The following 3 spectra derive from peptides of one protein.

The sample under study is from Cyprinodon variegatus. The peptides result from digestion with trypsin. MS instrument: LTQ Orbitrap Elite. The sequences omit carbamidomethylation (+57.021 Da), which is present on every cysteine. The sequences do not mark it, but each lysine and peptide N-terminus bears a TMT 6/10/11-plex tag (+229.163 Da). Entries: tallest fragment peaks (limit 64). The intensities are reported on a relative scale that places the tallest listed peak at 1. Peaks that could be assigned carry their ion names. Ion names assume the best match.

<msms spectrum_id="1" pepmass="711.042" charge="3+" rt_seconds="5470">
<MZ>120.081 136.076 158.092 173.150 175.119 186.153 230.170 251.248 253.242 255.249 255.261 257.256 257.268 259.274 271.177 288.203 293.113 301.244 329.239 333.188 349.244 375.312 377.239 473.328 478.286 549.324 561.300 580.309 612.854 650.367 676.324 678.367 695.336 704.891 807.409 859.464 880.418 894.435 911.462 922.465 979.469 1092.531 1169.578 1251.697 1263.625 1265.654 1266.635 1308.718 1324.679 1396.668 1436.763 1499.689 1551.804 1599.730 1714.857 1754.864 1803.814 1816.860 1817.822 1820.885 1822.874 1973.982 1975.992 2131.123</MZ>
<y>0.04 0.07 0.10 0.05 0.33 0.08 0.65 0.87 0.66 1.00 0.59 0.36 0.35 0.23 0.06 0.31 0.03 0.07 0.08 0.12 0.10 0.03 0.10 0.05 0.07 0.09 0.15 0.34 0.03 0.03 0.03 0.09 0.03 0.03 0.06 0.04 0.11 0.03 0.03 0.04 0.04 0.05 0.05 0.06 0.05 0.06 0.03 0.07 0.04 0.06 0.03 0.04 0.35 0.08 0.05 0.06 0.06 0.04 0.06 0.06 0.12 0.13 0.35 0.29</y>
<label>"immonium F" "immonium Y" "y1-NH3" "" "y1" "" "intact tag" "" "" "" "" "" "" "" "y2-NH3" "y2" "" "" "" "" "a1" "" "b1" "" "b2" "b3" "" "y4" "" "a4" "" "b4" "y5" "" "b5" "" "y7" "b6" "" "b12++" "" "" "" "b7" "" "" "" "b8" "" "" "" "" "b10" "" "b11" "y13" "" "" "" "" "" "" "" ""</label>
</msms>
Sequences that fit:
  FTAEESKGQDYEIR - 0.99

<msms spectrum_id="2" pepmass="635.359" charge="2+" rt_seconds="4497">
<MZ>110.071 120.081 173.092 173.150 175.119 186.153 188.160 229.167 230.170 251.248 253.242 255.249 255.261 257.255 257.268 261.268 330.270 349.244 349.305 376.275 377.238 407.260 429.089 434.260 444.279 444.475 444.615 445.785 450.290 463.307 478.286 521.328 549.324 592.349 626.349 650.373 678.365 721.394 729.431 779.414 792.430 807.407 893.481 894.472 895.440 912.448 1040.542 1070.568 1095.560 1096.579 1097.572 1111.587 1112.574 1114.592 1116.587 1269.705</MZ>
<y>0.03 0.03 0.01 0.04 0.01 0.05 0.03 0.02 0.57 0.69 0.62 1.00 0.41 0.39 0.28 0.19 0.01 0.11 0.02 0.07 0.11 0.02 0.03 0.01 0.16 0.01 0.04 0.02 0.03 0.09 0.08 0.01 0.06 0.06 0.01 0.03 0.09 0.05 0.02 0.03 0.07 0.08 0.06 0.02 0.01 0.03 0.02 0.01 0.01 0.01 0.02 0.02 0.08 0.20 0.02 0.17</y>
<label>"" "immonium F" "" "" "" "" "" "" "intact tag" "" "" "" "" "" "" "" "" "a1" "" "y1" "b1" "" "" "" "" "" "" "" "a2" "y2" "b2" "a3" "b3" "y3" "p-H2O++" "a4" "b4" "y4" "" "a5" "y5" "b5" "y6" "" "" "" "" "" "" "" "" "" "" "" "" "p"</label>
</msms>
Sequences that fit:
  FTAEESK - 0.99

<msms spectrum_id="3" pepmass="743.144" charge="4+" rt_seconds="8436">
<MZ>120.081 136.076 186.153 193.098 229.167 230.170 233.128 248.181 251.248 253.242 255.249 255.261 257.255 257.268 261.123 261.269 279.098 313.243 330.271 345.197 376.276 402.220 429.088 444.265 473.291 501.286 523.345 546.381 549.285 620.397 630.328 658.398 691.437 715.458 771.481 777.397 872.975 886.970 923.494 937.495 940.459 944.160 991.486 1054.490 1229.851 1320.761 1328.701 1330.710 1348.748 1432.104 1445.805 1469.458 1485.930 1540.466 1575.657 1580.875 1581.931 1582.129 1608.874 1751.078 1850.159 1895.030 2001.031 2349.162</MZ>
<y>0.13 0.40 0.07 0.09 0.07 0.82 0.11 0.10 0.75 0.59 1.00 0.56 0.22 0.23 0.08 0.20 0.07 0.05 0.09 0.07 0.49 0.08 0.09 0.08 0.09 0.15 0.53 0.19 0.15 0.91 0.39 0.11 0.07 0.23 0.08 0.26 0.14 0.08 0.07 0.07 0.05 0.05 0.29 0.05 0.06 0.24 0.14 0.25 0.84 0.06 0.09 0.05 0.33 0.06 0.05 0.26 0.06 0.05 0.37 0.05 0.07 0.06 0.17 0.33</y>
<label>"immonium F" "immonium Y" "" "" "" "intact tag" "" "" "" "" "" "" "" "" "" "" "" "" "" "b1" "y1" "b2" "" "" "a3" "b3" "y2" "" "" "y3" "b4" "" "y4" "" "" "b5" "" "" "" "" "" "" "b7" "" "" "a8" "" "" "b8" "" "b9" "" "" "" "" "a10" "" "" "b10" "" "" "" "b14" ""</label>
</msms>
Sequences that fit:
  DGVEFVDKPYYTAGYDAPFK - 0.99

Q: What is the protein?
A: Heme binding protein 2 (A0A3Q2G4X8).

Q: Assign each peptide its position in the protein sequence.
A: FTAEESK (19-25), FTAEESKGQDYEIR (19-32), DGVEFVDKPYYTAGYDAPFK (156-175).

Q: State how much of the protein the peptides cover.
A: Together they cover 34 out of 191 residues (18%).